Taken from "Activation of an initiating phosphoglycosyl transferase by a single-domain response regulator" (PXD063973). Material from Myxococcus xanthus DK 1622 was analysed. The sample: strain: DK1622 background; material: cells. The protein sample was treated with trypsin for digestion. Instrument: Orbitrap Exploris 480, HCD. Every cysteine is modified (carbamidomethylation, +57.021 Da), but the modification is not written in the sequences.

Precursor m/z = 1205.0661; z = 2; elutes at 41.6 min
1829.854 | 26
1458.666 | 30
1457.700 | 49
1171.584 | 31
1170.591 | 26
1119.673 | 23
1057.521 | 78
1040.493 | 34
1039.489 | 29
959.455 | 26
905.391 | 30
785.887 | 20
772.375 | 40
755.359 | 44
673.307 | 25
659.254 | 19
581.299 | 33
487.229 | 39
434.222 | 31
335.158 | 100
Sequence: TGIETGNVDAVLDGDLEEFVTSQ
Probability correct: 0.90
Theoretical neutral mass: 2408.1231 Da
Explained intensity: 67%
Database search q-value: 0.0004
Source protein: Peptide chain release factor 2 (prfB, Q1D377)
Species: Myxococcus xanthus
Order taken from the database: T1-N7, D9-V11, D13-D15, L16-E18, T21-Q23
Labelled peaks: y3 = 335.16 | y4 = 434.22 | y5 = 581.30 | b7 = 673.31 | b8-NH3 = 755.36 | b8 = 772.38 | b11-H2O = 1039.49 | b11-NH3 = 1040.49 | b11 = 1057.52 | b12 = 1170.59 | b15 = 1457.70